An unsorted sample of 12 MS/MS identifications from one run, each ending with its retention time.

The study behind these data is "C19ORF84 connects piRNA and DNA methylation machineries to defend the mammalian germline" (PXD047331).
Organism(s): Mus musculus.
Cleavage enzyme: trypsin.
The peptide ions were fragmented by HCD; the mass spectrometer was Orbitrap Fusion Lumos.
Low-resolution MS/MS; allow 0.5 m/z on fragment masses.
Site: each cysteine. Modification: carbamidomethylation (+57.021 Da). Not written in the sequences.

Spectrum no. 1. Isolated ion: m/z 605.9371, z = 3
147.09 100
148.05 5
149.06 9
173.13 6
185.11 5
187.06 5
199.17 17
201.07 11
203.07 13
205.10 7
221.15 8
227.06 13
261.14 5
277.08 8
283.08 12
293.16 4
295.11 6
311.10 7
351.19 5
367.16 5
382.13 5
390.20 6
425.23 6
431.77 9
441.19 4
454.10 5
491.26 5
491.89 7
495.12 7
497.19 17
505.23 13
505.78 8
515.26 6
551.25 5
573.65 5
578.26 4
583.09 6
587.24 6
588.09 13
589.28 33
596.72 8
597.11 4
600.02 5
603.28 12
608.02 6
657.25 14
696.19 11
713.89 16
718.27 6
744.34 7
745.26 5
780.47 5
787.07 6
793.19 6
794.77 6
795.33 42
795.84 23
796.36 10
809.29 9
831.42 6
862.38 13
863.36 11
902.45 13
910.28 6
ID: WSQEDM(ox)LTLLECM(ox)K (99%)
Marked peaks:
147.09 → y1+
277.08 → y2-NH3+
454.10 → y3+
583.09 → y4+
696.19 → y5+
793.19 → b6+
809.29 → y6+
910.28 → y7+
Eluted at 114.2 min

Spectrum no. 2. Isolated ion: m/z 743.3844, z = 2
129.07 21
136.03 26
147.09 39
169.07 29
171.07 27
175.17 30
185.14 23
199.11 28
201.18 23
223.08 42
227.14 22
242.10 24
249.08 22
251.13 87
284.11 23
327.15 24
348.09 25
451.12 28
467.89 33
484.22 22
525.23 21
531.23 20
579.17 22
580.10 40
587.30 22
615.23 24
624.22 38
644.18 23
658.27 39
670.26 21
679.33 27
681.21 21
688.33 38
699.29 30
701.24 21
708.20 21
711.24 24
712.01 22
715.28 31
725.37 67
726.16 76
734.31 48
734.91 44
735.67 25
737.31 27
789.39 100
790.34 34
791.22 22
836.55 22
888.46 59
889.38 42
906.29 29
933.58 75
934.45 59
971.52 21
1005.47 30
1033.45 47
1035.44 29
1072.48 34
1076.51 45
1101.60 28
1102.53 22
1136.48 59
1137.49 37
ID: SYVTM(ox)VTTALIDR (99%)
Marked peaks:
136.03 → imm. Y
175.17 → y1+
223.08 → a2+
251.13 → b2+
451.12 → b4+
580.10 → b5-H2O+
587.30 → y5+
679.33 → b6-H2O+
688.33 → y6+
734.31 → precursor-H2O++
789.39 → y7+
790.34 → y7+ iso1
888.46 → y8+
889.38 → y8+ iso1
1035.44 → y9+
1136.48 → y10+
1137.49 → y10+ iso1
Eluted at 116.9 min

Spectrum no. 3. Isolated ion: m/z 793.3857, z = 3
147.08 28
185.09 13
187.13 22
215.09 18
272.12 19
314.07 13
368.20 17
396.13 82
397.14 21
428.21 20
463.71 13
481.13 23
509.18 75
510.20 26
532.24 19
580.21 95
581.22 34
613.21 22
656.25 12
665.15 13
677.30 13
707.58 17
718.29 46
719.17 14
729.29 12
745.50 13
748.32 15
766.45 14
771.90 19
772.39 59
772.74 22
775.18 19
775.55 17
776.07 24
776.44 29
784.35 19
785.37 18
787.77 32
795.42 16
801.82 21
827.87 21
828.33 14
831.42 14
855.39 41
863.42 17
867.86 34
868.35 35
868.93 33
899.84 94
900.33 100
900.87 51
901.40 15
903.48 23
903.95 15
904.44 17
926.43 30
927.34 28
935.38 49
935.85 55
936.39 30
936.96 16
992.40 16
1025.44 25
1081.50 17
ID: (pyro)-QFHLAPVM(ox)DDAEVAHWFLPR (99%)
Marked peaks:
272.12 → y2+
368.20 → y3-NH3+ or a3+
396.13 → b3+
397.14 → b3+ iso1
428.21 → y6++
463.71 → y7++
509.18 → b4+
510.20 → b4+ iso1
532.24 → y4+
580.21 → b5+
581.22 → b5+ iso1
613.21 → y10++ or b11++
677.30 → b6+
707.58 → y18+++
718.29 → y5+
719.17 → y5+ iso1
748.32 → a7+
776.44 → b7+
801.82 → y13++
855.39 → y6+
900.33 → y15++
926.43 → y7+
935.85 → y16++
992.40 → y17++
1025.44 → y8+
Eluted at 144.3 min

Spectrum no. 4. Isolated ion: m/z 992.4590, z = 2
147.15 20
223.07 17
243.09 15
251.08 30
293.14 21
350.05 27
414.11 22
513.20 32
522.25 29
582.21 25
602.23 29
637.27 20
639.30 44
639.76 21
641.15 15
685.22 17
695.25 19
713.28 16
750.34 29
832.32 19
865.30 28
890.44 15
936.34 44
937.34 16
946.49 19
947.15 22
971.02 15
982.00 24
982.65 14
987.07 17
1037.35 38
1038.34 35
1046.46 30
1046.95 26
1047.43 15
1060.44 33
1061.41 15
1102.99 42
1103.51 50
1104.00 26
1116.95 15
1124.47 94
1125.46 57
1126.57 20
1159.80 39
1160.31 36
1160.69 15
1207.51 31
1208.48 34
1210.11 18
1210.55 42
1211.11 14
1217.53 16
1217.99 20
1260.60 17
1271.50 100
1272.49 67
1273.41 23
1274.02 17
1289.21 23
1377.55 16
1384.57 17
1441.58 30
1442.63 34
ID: SYYEGLFSTADLDSM(ox)LR (99%)
Marked peaks:
223.07 → a2+
251.08 → b2+
414.11 → b3+
522.25 → y4+
582.21 → b5-H2O+
637.27 → y5+
685.22 → a6+
695.25 → b6-H2O+
713.28 → b6+
750.34 → y6+
832.32 → a7+
865.30 → y7+
936.34 → y8+
937.34 → y8+ iso1
1037.35 → y9+
1124.47 → y10+
1125.46 → y10+ iso1
1271.50 → y11+
1272.49 → y11+ iso1
1384.57 → y12+
1441.58 → y13+
1442.63 → y13+ iso1
Eluted at 134.1 min

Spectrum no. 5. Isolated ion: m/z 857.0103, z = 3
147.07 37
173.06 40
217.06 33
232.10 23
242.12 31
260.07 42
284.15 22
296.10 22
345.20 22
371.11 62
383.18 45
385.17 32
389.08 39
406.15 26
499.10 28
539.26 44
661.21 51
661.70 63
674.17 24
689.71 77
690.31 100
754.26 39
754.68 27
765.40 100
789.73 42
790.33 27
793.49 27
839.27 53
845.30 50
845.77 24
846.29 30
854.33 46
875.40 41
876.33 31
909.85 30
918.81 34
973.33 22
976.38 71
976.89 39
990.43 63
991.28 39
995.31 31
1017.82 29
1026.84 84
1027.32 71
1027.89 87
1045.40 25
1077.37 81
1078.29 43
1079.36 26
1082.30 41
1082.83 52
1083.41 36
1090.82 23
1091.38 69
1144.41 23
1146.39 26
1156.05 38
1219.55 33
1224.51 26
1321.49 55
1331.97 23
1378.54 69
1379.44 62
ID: DGSEQTDEEAEGPFSDDEM(ox)VTHK (99%)
Marked peaks:
147.07 → y1+
173.06 → b2+
232.10 → a3+
260.07 → b3+
284.15 → y2+
371.11 → b4-H2O+
385.17 → y3+
389.08 → b4+
499.10 → b5-H2O+
539.26 → y9++
661.70 → y11++
689.71 → y12++
754.26 → y13++
789.73 → y14++
845.77 → y15-NH3++ or y15-H2O++
854.33 → y15++
875.40 → y7+
909.85 → y16-H2O++
918.81 → y16++
973.33 → b9-H2O+ or y8-NH3+
976.38 → y17++
990.43 → y8+
1017.82 → y18-H2O++
1026.84 → y18++
1045.40 → b10-NH3+
1077.37 → y9+
1078.29 → y9+ iso1
1091.38 → y19++
1146.39 → y20-H2O++
1224.51 → y10+
1321.49 → y11+
1378.54 → y12+
1379.44 → y12+ iso1
Eluted at 85.3 min

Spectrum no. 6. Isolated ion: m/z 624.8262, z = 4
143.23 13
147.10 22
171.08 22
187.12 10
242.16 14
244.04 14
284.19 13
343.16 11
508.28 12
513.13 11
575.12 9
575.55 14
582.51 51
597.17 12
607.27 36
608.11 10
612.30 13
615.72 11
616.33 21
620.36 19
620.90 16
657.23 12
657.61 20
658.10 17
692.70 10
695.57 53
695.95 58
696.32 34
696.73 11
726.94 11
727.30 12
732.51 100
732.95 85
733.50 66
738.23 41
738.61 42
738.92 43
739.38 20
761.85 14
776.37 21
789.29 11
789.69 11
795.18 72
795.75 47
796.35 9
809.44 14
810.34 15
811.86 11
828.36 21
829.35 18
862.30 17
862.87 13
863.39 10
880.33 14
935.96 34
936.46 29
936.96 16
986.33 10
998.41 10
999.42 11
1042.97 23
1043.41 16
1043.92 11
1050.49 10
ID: LGIQDVFTTHADLSGITDHTNIK (99%)
Marked peaks:
147.10 → y1+
171.08 → b2+
242.16 → y2-H2O+
284.19 → b3+
575.55 → y16+++
612.30 → y5+
620.36 → precursor-H2O++++
657.23 → y12++
692.70 → y13++
695.95 → y19+++
727.30 → y6+
738.61 → y20+++
761.85 → y14++
776.37 → y21+++
795.18 → y22+++
810.34 → y7-H2O+
811.86 → y15++
828.36 → y7+
862.30 → y16++
935.96 → y17++
998.41 → y9+
1042.97 → y19++
Eluted at 122.0 min

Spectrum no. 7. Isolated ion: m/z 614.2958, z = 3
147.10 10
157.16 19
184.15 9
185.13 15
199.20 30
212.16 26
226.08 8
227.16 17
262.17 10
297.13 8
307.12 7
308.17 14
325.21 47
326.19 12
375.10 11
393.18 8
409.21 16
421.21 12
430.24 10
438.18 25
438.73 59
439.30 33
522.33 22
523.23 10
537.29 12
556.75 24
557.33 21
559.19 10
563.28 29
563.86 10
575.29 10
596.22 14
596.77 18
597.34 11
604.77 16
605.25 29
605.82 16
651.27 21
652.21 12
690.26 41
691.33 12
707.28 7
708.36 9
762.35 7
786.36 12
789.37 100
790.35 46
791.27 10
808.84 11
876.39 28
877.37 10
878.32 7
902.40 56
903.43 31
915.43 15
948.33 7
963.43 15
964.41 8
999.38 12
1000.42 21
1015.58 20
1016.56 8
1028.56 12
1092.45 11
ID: ALYDNTAESPQELSFR (99%)
Marked peaks:
157.16 → a2+ or y1-H2O+
185.13 → b2+
409.21 → y3+
438.73 → y7++
522.33 → y4+
523.23 → y4+ iso1
559.19 → b5-H2O+
651.27 → y5+
652.21 → y5+ iso1
690.26 → y12++
762.35 → y6-NH3+
876.39 → y7+
877.37 → y7+ iso1
948.33 → b9-NH3+
963.43 → y8+
964.41 → y8+ iso1
1092.45 → y9+
Eluted at 107.2 min

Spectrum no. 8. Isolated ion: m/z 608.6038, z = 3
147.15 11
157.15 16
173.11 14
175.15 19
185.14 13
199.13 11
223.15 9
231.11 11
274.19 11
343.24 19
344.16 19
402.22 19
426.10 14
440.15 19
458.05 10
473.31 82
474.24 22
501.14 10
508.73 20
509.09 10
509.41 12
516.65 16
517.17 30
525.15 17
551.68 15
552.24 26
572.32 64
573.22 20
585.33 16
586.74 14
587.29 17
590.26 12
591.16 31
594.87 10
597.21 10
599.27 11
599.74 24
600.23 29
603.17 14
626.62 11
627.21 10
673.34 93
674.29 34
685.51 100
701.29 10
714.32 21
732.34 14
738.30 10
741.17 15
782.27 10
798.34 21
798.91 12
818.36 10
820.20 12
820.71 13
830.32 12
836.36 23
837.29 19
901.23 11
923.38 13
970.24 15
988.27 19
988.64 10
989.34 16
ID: YDM(ox)VTDCSYTVAQVR (99%)
Marked peaks:
175.15 → y1+
274.19 → y2+
402.22 → y3+
426.10 → b3+
473.31 → y4+
474.24 → y4+ iso1
525.15 → b4+
572.32 → y5+
573.22 → y5+ iso1
600.23 → y10++
626.62 → b10++
673.34 → y6+
674.29 → y6+ iso1
741.17 → b6+
836.36 → y7+
901.23 → b7+
923.38 → y8+
970.24 → b8-H2O+
988.27 → b8+
Eluted at 91.2 min

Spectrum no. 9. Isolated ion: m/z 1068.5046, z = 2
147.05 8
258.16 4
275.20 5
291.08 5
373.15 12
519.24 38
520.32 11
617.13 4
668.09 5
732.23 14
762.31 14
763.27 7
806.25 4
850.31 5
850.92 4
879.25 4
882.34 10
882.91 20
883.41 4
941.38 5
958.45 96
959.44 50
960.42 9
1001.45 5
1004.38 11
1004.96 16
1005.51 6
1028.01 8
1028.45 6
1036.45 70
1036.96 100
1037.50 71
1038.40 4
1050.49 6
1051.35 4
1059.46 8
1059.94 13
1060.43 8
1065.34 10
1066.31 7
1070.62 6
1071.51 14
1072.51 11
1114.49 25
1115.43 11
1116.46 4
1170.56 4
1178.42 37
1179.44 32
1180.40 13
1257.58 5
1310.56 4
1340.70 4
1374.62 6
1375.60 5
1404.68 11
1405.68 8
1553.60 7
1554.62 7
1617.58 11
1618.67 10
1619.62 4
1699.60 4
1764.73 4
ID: KDEPM(ox)DM(ox)SVIPVGGEPFQK (99%)
Marked peaks:
147.05 → y1+
258.16 → y2-NH3+
275.20 → y2+
373.15 → b3+
519.24 → y4+
520.32 → y4+ iso1
617.13 → b5+
732.23 → b6+
762.31 → y7+
763.27 → y7+ iso1
879.25 → b7+
882.91 → y16++
941.38 → y9-NH3+
958.45 → y9+
959.44 → y9+ iso1
1004.38 → y18++
1059.46 → precursor-H2O++
1065.34 → b9+
1066.31 → b9+ iso1
1071.51 → y10+
1072.51 → y10+ iso1
1170.56 → y11+
1178.42 → b10+
1179.44 → b10+ iso1
1374.62 → b12+
1375.60 → b12+ iso1
1404.68 → y13+
1405.68 → y13+ iso1
1617.58 → b15+
1618.67 → b15+ iso1
Eluted at 94.6 min

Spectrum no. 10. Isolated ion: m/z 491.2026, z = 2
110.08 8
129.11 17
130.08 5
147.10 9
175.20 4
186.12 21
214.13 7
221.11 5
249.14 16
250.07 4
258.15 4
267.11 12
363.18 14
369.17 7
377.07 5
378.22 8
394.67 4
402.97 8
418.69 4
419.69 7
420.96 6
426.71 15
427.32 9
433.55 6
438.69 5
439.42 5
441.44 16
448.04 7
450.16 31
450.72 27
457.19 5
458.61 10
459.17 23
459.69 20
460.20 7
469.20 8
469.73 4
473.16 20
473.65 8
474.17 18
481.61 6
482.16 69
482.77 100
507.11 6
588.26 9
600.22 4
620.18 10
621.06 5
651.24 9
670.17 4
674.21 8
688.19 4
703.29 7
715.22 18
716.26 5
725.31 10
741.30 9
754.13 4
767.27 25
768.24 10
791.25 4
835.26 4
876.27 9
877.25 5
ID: EHEEYM(ox)K (99%)
Marked peaks:
110.08 → imm. H
129.11 → y1-H2O+
147.10 → y1+
249.14 → b2-H2O+
267.11 → b2+
378.22 → b3-H2O+
426.71 → y6++
457.19 → y3+
482.16 → precursor-H2O++
507.11 → b4-H2O+
670.17 → b5-H2O+
688.19 → b5+
715.22 → y5+
716.26 → y5+ iso1
Eluted at 30.1 min

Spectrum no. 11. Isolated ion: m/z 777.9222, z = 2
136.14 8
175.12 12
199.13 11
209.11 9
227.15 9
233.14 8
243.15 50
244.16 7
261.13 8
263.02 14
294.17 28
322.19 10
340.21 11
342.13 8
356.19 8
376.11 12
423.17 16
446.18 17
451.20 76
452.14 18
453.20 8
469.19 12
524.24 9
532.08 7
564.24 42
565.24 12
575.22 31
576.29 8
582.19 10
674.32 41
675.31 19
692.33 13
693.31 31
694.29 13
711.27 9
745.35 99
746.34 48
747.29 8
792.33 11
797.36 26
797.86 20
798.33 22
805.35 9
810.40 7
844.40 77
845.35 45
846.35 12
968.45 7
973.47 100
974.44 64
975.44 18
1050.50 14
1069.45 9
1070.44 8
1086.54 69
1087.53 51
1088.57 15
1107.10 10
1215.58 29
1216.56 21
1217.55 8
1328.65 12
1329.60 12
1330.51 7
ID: EPLELEVAVESLAR (99%)
Marked peaks:
175.12 → y1+
199.13 → a2+
209.11 → b2-H2O+
227.15 → b2+
322.19 → b3-H2O+
340.21 → b3+
342.13 → y3-NH3+
423.17 → y8++
446.18 → y4+
451.20 → b4-H2O+
452.14 → b4-H2O+ iso1
469.19 → b4+
564.24 → b5-H2O+
565.24 → b5-H2O+ iso1
575.22 → y5+
576.29 → y5+ iso1
582.19 → b5+
674.32 → y6+
675.31 → y6+ iso1
693.31 → b6-H2O+
694.29 → b6-H2O+ iso1
711.27 → b6+
745.35 → y7+
746.34 → y7+ iso1
792.33 → b7-H2O+
810.40 → b7+
844.40 → y8+
845.35 → y8+ iso1
973.47 → y9+
974.44 → y9+ iso1
1086.54 → y10+
1087.53 → y10+ iso1
1215.58 → y11+
1216.56 → y11+ iso1
1328.65 → y12+
1329.60 → y12+ iso1
Eluted at 139.7 min

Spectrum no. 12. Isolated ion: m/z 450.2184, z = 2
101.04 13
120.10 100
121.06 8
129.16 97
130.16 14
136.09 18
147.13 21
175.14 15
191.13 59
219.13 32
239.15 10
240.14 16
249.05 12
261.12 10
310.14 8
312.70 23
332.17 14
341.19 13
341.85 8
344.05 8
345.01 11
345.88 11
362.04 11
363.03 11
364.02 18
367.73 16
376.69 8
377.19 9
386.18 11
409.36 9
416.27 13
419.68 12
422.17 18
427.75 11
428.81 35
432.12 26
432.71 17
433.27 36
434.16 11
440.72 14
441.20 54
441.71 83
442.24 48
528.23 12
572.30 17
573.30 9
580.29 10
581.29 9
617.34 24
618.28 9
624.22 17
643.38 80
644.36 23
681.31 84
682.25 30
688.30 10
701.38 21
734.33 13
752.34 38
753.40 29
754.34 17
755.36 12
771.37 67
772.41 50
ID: FATM(ox)TANK (99%)
Marked peaks:
129.16 → y1-H2O+
147.13 → y1+
191.13 → a2+
219.13 → b2+
261.12 → y2+
332.17 → y3+
341.19 → y6++
376.69 → y7++
416.27 → y4-NH3+
433.27 → y4+
434.16 → y4+ iso1
441.71 → precursor-H2O++
580.29 → y5+
681.31 → y6+
682.25 → y6+ iso1
734.33 → y7-H2O+
752.34 → y7+
Eluted at 41.6 min